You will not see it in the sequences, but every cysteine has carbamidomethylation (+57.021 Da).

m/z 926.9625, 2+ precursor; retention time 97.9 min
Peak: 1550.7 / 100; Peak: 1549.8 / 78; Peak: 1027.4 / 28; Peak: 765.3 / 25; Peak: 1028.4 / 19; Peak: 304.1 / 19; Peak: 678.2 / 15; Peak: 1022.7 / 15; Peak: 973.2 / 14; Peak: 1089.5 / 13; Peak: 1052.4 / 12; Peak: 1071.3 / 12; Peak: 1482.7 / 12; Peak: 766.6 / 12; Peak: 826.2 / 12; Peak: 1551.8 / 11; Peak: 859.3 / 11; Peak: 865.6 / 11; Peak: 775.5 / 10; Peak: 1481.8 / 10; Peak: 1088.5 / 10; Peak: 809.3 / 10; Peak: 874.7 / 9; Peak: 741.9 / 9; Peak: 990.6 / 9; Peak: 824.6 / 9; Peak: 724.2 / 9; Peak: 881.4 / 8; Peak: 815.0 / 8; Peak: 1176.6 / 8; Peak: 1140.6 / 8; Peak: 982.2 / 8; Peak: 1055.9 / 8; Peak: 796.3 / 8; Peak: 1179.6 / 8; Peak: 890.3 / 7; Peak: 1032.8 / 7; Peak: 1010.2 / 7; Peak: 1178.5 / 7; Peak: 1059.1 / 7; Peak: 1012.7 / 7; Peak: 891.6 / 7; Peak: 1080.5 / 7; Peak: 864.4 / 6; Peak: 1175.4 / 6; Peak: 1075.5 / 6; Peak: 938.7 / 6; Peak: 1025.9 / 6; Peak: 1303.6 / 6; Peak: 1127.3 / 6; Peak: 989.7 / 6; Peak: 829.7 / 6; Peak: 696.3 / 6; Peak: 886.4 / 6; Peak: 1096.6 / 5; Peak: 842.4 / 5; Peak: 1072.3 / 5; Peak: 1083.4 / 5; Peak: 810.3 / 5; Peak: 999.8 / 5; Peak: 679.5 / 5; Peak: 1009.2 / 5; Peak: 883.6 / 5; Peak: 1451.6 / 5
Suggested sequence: DANAPLMIYVSKM(ox)VPTS
How sure: 0.99
Also possible: n/a
Monoisotopic mass: 1851.9111 Da
Share of listed intensity explained: 37%
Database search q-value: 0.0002
Taxon: Schizosaccharomyces pombe
Neutral mass: 1851.910 Da
Peak assignments: 304.1 = y3, 678.2 = y6, 696.3 = b7-17, 765.3 = y7, 775.5 = b14^2, 809.3 = b8-17, 810.3 = b8-17 isotope, 864.4 = y8, 874.7 = b16^2, 1027.4 = y9, 1028.4 = y9 isotope, 1088.5 = b10, 1140.6 = y10, 1303.6 = b12, 1481.8 = y13, 1482.7 = y13 isotope, 1549.8 = b14

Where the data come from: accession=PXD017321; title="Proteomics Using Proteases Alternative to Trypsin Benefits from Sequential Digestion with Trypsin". The sample is from Schizosaccharomyces pombe OY26. The sample: strain: oy26; material: whole cell lysate; extract: in-gel digest with AspN. Digestion: Asp-N. MS2 spectra: CID, acquired on LTQ Orbitrap Elite. Fragment m/z values are accurate only to about 0.5.